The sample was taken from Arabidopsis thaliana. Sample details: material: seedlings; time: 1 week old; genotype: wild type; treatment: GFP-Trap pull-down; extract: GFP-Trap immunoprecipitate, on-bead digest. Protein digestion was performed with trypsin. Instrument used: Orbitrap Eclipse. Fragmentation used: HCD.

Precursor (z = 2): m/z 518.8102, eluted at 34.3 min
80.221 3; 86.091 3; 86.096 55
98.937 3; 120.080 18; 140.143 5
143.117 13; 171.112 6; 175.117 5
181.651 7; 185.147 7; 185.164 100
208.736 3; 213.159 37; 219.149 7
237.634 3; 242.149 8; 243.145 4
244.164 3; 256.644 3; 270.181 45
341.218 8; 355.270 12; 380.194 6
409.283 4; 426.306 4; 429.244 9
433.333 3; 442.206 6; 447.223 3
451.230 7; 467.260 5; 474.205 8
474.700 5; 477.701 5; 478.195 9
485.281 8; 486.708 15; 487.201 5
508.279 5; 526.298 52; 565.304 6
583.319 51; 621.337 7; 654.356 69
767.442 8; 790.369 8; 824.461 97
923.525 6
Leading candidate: LVGLAGPPGAGK
Confidence: confident, 99%
Formula: C47H81N13O13
Precursor error: -1.8 ppm
Observed mass: 1035.606 Da
Annotated peaks: a2 185.164, y10 824.461, y8 654.356, Imm-L/I 86.096, y6 526.298, y7 583.319, b3 270.181, b2 213.159, GL-28 internal 143.117, y5 429.244, GLA internal 242.149, y9 767.442, VGLA internal 341.218, PPGAG internal 380.194, y11 923.525, GL internal 171.112